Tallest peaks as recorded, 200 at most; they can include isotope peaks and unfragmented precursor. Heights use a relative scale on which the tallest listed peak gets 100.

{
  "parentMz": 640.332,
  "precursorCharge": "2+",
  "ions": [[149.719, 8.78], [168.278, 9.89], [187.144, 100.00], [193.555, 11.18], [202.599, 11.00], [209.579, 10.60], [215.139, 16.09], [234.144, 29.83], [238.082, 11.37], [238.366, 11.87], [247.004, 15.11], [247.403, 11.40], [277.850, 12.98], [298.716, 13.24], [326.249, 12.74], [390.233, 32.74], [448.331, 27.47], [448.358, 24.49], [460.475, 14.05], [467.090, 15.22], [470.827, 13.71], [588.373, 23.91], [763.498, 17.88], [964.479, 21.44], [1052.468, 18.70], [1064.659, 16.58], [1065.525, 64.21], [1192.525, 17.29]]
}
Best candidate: TLTDNM(ox)VVGVSK
Estimated confidence: 90%
PTMs: oxidation on M6 | Molecular formula: C53H94N14O20S | Matched intensity: 49% | Bonds covered: 5 of 11 | Neutral mass: 1278.649 Da
Ions assigned: y2 = 234.144 | y4 = 390.233 | y6 = 588.373 | y9 = 964.479 | y10 = 1065.525 | b2 = 215.139 | a2 = 187.144

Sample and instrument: The material is from Arabidopsis thaliana. The sample: strain: Col-0; extract: anti-YFP co-immunoprecipitate. Digestion protease: trypsin. Spectrometer: Q Exactive. Fragments with a clear isotope pattern were recalculated as singly charged ions.